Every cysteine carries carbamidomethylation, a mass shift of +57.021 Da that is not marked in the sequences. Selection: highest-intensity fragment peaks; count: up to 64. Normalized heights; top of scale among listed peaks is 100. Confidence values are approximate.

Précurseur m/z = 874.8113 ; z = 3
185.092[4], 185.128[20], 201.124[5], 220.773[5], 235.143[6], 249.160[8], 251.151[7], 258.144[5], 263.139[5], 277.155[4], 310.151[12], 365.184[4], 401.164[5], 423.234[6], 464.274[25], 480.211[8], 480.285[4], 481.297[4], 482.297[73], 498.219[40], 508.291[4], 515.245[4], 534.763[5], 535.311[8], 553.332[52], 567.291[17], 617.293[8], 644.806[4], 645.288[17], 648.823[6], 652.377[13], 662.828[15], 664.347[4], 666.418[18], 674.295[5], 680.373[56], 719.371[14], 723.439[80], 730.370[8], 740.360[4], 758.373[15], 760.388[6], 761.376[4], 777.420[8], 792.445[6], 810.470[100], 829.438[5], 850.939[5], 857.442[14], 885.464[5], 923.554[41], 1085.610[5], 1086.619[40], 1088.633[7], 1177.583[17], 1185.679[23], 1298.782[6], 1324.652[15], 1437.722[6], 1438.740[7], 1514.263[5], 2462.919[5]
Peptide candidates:
1. TAHISGLPPSTDFIVYLSGIAPSIR(+10) [0.99]
Chemical formula: C114[13C]6H190N26[15N]4O35 | Precursor error: +1.1 ppm | Explained intensity: 79% | Bond coverage: 16 of 24 | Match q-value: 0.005 | Neutral mass: 2621.412 Da | Stretches of unproven order: T1-H3, S5-G6, P9-D12, P22-I24
Annotated peaks:
| m/z | ion |
|---|---|
| 185.128 | y1 |
| 482.297 | y4 |
| 553.332 | y5 |
| 666.418 | y6 |
| 723.439 | y7 |
| 810.470 | y8 |
| 923.554 | y9 |
| 1086.619 | y10 |
| 1185.679 | y11 |
| 1298.782 | y12 |
| 310.151 | b3 |
| 423.234 | b4 |
| 567.291 | b6 |
| 680.373 | b7 |
| 777.420 | b8 |
| 1177.583 | b12 |
| 1324.652 | b13 |
| 662.828 | b13^2 |
| 1437.722 | b14 |
| 719.371 | b14^2 |
| 652.377 | a7 |
| 185.092 | PS internal |
| 201.124 | IS internal |
| 235.143 | VY-CO internal |
| 249.160 | YL-CO internal |
| 251.151 | HI internal |
| 258.144 | ISG internal |
| 263.139 | VY internal |
| 277.155 | YL internal |
| 401.164 | PSTD internal |
| 498.219 | PPSTD internal |
| 645.288 | PPSTDF internal |

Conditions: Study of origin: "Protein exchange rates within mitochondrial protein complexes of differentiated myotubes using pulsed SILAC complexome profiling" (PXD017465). Organism: Mus musculus. Recorded for this sample: strain: C2C12; material: differentiated myotubes, mitochondrial fraction; treatment: pulsed SILAC heavy arginine and lysine; time: 7 hours labelling. Digestion enzyme: trypsin. These are HCD spectra acquired on Q Exactive.